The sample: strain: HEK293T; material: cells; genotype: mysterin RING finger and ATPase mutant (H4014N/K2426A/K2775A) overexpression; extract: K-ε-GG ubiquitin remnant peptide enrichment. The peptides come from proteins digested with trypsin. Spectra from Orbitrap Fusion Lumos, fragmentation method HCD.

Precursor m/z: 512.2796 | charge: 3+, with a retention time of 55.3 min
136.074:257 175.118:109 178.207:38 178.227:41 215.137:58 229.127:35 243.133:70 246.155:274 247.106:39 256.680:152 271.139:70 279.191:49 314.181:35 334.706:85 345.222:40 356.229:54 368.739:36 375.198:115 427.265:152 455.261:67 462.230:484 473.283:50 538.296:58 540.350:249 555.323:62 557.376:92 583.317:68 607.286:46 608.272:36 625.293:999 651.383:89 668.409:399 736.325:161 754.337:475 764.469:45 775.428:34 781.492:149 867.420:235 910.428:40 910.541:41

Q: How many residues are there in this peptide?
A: Length: 12 residues.

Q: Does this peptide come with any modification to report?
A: Yes, a diglycine remnant of ubiquitin on K2.

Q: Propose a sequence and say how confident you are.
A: IK[GG]AIQLEYSEAR [99%]

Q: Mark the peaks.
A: 625.293 y5 | 462.230 y4 | 754.337 y6 | 668.409 b5 | 246.155 y2 | 136.074 Y immonium | 540.350 b4 | 867.420 y7 | 736.325 y6-H2O | 427.265 b3 | 781.492 b6 | 375.198 y3 | 175.118 y1 | 651.383 b5-NH3 | 334.706 b5++ | 243.133 LE internal | 555.323 K[GG]AIQ internal | 215.137 LE-CO internal | 356.229 b2 | 607.286 y5-H2O | 764.469 b6-NH3 | 910.541 b7 | 608.272 y5-NH3 | 229.127 y2-NH3 | 314.181 K[GG]A internal